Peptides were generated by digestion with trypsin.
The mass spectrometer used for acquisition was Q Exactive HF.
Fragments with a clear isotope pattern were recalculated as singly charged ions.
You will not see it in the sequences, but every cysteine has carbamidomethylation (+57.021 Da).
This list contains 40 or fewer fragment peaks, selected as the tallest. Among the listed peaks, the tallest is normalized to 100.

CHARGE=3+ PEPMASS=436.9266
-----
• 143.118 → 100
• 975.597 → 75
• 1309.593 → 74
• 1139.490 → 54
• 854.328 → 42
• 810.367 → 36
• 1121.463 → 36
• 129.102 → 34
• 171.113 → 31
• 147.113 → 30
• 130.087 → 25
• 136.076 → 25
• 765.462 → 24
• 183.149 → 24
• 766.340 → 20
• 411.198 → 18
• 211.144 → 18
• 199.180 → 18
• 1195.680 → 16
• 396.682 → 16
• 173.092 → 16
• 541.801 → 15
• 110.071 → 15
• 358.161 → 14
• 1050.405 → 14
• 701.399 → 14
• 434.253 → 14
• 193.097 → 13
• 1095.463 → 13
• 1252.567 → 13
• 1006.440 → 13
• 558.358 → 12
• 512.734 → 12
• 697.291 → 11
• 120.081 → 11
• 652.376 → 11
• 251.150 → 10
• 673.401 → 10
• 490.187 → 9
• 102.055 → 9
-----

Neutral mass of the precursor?
The m/z less the proton mass (1.00728), all multiplied by 3, is 1307.758 Da.

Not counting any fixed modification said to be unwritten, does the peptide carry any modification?
No.

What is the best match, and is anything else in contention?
{"IGYPIIIKPTHG": "99%"}

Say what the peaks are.
110.071 H immonium | 136.076 Y immonium | 143.118 a2 | 171.113 b2 | 411.198 y4 | 652.376 y6 | 765.462 y7 | 975.597 y9 | 1195.680 y11

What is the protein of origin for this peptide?
Methylcrotonoyl-CoA carboxylase subunit alpha, mitochondrial (MCCA, Q42523), residues 187 to 198 (other genes whose proteins hold it: 2).

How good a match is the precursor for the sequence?
Calculation gives m/z 436.9273, hence an error of -1.7 ppm.